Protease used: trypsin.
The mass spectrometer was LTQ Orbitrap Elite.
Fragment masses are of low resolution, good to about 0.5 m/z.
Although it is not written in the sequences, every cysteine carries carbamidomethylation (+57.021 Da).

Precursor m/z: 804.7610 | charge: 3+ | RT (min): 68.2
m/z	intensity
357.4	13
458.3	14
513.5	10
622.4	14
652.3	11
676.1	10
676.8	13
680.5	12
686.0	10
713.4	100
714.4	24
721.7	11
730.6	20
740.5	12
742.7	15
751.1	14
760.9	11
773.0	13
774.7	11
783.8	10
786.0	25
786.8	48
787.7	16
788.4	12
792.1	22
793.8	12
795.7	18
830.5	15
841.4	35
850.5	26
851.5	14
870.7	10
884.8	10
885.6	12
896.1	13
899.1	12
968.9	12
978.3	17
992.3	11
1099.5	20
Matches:
#1 LTDQWWVDNKTLAQPAIASVR: 0.99
PTMs: none; Elemental formula: C109H170N30O32; Theoretical neutral mass: 2411.2597 Da; Mass error: +0.6 ppm; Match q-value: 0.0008
Assigned peaks: 357.4: y7²⁺; 458.3: b4; 513.5: y10²⁺; 713.4: y7; 714.4: y7+i; 742.7: y14²⁺; 751.1: b12²⁺; 786.8: b13²⁺; 792.1: y15²⁺; 830.5: b6; 841.4: y8; 850.5: b14²⁺; 899.1: b15²⁺; 978.3: y17²⁺; 1099.5: y19²⁺